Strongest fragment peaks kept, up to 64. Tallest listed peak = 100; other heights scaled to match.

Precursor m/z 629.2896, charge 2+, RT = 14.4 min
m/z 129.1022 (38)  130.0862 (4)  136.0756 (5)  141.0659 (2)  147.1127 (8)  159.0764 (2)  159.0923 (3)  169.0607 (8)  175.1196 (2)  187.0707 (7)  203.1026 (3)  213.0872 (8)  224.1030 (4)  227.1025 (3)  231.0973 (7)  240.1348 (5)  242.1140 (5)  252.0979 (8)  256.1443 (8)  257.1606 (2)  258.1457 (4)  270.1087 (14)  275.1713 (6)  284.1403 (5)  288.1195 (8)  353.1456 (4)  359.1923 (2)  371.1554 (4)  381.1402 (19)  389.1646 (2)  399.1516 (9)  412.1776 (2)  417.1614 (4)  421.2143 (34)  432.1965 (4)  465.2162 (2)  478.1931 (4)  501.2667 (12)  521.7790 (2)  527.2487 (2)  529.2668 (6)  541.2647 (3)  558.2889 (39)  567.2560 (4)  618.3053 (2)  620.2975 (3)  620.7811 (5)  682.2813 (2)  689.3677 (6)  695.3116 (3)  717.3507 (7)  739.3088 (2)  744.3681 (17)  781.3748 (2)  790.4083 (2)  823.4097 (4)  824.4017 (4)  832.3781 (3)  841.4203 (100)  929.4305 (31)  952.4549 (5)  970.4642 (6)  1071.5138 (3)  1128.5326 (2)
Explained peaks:
y1 147.1127
y2 275.1713
y4 501.2667
y5 558.2889
y6 744.3681
y7 841.4203
y7^2 421.2143
y8 970.4642
y9 1071.5138
y10 1128.5326
b2 187.0707
b3 288.1195
b4 417.1614
y1-18 129.1022
y1-17 130.0862
y2-18 257.1606
y2-17 258.1457
y5-17 541.2647
y7-18 823.4097
y7-17 824.4017
y8-18 952.4549
y9-18^2 527.2487
b2-18 169.0607
b3-18 270.1087
b4-18 399.1516
b6-18 682.2813
b7-18 739.3088
a2 159.0764
a4 389.1646
prec-17^2 620.7811
int. TE-28 203.1026
int. TE-18 213.0872
int. EP 227.1025
int. TE 231.0973
int. PW-28 256.1443
int. PW 284.1403
int. PWGPE 567.2560
int. PWGPEQ 695.3116
Imm-W 159.0923
Assignment: EGTEPWGPEQK
How sure: 0.99
Modified residues: none | Chemical formula: C55H80N14O20 | Calculated mass: 1256.5673 Da | Share of listed intensity explained: 74% | From protein: Ig-like domain-containing protein (A0A8D3CY96) | Taxon: Scophthalmus maximus | Measured neutral mass: 1256.565 Da

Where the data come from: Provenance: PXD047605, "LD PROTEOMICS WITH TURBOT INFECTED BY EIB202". Taxonomy: Scophthalmus maximus. Turbot were injected intraperitoneally with PBS, live Edwardsiella piscicida EIB202, or inactivated EIB202 to test how immune stimulation changes the liver lipid droplet proteome. Liver lipid droplets were isolated 48 hours after injection and analysed by label-free quantitative proteomics. The protease here was trypsin. Instrument and fragmentation method: Q Exactive HF, HCD.